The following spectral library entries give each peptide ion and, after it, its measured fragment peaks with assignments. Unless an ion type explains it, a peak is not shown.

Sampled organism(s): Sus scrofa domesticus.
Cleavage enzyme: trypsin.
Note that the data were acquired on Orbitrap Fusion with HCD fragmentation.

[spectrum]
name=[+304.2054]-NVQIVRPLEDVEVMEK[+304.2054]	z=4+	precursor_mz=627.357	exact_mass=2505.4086
mass	I(rel)	Ion
419.251	23.7	b1
451.314	71.8	y1
518.321	9.0	b2
562.346	11.8	y2-H2O
580.357	33.0	y2
646.380	9.5	b3
677.404	5.8	b9^2
711.397	22.9	y3
726.414	6.6	b10-NH3^2
734.924	100.0	b10^2
784.458	21.6	b11^2
810.467	5.4	y4
848.980	60.5	b12^2
898.517	4.9	b13^2
Probability correct: 99%

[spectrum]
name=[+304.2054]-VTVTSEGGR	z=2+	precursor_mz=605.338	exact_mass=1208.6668
mass	I(rel)	Ion
158.093	15.5	y1-NH3
175.119	33.7	y1
272.136	12.4	y3-NH3
289.162	46.3	y3
376.285	15.9	a1
404.276	64.3	b1
487.311	10.8	b2-H2O
505.236	14.4	y5
505.323	15.1	b2
705.345	20.2	y7
806.401	100.0	y8
Probability correct: 99%

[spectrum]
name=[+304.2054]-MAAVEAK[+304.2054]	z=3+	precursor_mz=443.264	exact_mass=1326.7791
mass	I(rel)	Ion
229.119	7.6	int VE
305.208	22.2	cleaved tag
408.254	10.1	a1
436.249	75.0	b1
451.314	56.6	y1
479.295	13.1	a2
507.286	100.0	b2
522.351	29.8	y2
550.327	17.2	a3
578.323	91.7	b3
633.384	7.6	y3-H2O
651.395	11.9	y3
677.392	14.0	b4
Probability correct: 99%

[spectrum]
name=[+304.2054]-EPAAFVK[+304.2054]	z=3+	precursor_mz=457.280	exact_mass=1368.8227
mass	I(rel)	Ion
169.098	6.3	int PA
240.135	5.0	int PAA
305.207	11.4	cleaved tag
406.254	5.6	a1
434.251	100.0	b1
451.314	59.8	y1
531.303	6.0	b2
550.382	14.7	y2
574.347	7.4	a3
602.341	28.3	b3
645.383	6.2	a4
673.378	21.3	b4
Probability correct: 99%

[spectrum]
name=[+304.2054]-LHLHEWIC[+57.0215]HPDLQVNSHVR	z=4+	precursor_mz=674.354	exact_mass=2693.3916
mass	I(rel)	Ion
110.071	100.0	Imm-H
159.091	13.7	Imm-W
175.119	44.7	y1
213.087	19.0	int PD
278.180	15.6	b2^2
418.293	50.1	b1
467.772	25.1	b5^2
555.351	28.3	b2
560.812	17.4	b6^2
612.321	19.0	y5
668.438	16.9	b3
711.393	22.8	y6
839.450	15.4	y7
952.536	19.7	y8
1164.615	26.3	y10
Probability correct: 99%